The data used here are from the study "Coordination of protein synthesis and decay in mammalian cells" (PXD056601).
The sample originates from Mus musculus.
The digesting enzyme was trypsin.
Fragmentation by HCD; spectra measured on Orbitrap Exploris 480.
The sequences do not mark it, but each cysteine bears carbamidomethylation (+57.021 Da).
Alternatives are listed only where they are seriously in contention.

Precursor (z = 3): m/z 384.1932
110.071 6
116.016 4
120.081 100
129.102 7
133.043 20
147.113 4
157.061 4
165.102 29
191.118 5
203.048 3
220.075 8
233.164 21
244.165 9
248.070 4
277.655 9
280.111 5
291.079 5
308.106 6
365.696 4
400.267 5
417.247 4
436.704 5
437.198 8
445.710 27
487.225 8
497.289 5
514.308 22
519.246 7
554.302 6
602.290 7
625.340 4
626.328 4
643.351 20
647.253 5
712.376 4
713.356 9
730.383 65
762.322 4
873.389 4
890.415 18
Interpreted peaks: 120.081 imm F, 730.383 y6, 445.710 y7(2+), 514.308 y4, 233.164 a2, 643.351 y5, 133.043 imm C(cam), 890.415 y7, 244.165 y2, 713.356 y6-NH3, 487.225 internal SENR, 220.075 internal CS-CO, 437.198 y7-NH3(2+), 129.102 y1-H2O, 519.246 y8(2+), 308.106 internal FC, 436.704 y7-H2O(2+), 400.267 y3, 280.111 internal FC-CO, 365.696 y6(2+), 248.070 internal CS, 626.328 y5-NH3, 625.340 y5-H2O, 147.113 y1, 712.376 y6-H2O, 873.389 y7-NH3
Assignment: LFCSENRPK (0.99)
Modified residues: only the fixed ones
Chemical formula: C49H79N15O15S
Calculated mass: 1149.5601 Da
Error: -2.0 ppm
Share of listed intensity explained: 81%
Bonds covered: 8 of 8
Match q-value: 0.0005
Observed mass: 1149.558 Da
Peptide ends: one end was not made by the enzyme
Order taken from the database: none